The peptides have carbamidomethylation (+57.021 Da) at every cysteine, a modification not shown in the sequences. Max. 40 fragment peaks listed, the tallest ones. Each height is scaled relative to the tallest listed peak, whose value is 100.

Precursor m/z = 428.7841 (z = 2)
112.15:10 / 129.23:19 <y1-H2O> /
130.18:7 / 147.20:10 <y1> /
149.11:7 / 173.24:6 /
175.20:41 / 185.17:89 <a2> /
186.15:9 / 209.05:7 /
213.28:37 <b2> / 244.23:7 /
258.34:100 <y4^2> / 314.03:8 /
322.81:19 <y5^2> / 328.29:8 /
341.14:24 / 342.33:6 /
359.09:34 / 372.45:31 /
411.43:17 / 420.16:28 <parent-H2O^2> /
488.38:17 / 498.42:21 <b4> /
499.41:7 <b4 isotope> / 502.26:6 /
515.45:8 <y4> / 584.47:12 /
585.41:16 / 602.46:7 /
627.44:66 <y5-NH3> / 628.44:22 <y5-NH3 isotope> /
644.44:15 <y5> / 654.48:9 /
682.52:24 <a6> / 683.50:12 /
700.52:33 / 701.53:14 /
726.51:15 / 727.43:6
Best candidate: VLERVLK 0.50 / DLIRLVK 0.10
More than one peptide fits the precursor and some of the fragments.
Measured neutral mass: 855.554 Da

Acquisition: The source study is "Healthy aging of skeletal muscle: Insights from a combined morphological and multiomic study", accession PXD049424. Species of origin: Homo sapiens. Conditions of this sample: material: skeletal muscle biopsy; clinical group: healthy (no neuromuscular disorder); extract: whole tissue protein lysate, tryptic digest. Peptides were generated by digestion with trypsin. MS2 spectra: HCD, acquired on Orbitrap Fusion Lumos. MS2 resolution: low (0.5 m/z tolerance).